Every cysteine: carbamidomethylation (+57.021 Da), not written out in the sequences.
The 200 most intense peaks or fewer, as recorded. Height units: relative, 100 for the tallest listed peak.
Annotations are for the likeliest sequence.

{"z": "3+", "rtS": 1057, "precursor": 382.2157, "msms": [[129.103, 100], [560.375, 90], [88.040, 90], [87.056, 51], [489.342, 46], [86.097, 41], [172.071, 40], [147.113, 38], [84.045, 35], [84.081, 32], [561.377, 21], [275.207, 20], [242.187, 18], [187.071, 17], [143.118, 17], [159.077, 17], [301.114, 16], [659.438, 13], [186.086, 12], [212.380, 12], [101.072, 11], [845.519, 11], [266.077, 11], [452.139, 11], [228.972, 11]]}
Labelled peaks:
y1: 147.113
y2: 275.207
y4: 489.342
y5: 560.375
y6: 659.438
y8: 845.519
b2: 172.071
y1-H2O: 129.103
a1: 87.056
internal DA-CO: 159.077
internal GQ: 186.086
internal DA: 187.071
internal LK: 242.187
internal GQD: 301.114
imm. Q-NH3: 84.045
imm. K-NH3: 84.081
imm. L/I: 86.097
imm. D: 88.040
imm. Q: 101.072
y5 isotope: 561.377
First choice: NGQDAVATLKK
Confidence: 0.99
Mods: none
Theoretical neutral mass: 1143.6248 Da
Error: +0.4 ppm
Share of listed intensity explained: 92%
Backbone bonds with an ion: 7 of 10
Observed mass: 1143.625 Da
Order taken from the database: N1-G2, D4-A5, T8-L9

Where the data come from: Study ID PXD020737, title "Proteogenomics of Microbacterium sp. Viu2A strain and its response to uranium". The sample material stems from Microbacterium sp. Proteins separated briefly by SDS-PAGE, excised as polyacrylamide bands, trypsin-digested; peptides analysed by nanoLC-MS/MS on a Q Exactive HF with a 180-min gradient. Peptides were generated by digestion with trypsin. The experiment used Q Exactive HF as its mass spectrometer.